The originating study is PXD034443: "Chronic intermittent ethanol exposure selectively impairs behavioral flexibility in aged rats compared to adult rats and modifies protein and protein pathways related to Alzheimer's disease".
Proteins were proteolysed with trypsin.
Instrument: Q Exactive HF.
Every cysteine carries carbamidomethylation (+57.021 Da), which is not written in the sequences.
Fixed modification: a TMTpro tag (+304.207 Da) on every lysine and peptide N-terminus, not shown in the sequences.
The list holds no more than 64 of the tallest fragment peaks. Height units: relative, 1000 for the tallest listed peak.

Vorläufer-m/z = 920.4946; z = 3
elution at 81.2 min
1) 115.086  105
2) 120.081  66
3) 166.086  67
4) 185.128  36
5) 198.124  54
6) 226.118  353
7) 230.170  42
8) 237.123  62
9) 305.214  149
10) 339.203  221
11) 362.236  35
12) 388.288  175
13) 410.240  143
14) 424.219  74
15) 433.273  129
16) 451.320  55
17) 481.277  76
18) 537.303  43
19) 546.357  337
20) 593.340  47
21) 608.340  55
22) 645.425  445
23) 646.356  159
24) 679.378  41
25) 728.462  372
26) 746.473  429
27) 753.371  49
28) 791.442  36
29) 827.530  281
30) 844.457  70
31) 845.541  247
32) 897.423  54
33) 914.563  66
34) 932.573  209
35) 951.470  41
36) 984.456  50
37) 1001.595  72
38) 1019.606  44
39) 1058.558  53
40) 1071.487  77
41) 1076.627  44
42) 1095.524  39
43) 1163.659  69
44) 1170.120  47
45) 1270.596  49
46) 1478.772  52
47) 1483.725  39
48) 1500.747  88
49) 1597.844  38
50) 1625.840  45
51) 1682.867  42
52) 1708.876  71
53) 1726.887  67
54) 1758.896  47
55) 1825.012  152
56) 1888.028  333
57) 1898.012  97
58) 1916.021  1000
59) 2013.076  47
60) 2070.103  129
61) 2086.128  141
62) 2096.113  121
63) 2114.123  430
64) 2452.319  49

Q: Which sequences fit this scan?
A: GAIVTVSSGSCCKPTPQLAAF, probability 0.99

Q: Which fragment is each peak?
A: 120.081 immonium F; 166.086 y1; 185.128 internal AI; 198.124 internal PQ-CO; 226.118 internal PQ; 237.123 y2; 305.214 intact tag; 339.203 internal PQL; 362.236 b1; 410.240 internal PQLA; 424.219 internal PTPQ; 433.273 b2; 481.277 internal PQLAA; 537.303 internal PTPQL; 546.357 b3; 593.340 internal CK; 608.340 internal PTPQLA; 645.425 b4; 646.356 y6; 728.462 b5-H2O; 746.473 b5; 753.371 internal CCK; 791.442 internal CKPT; 827.530 b6-H2O; 844.457 y8; 845.541 b6; 914.563 b7-H2O; 932.573 b7; 1001.595 b8-H2O; 1019.606 b8; 1076.627 b9; 1163.659 b10; 1170.120 b17++; 1483.725 b12; 1888.028 a13; 1898.012 b13-H2O; 1916.021 b13; 2013.076 b14; 2086.128 a15; 2096.113 b15-H2O; 2114.123 b15; 2452.319 b18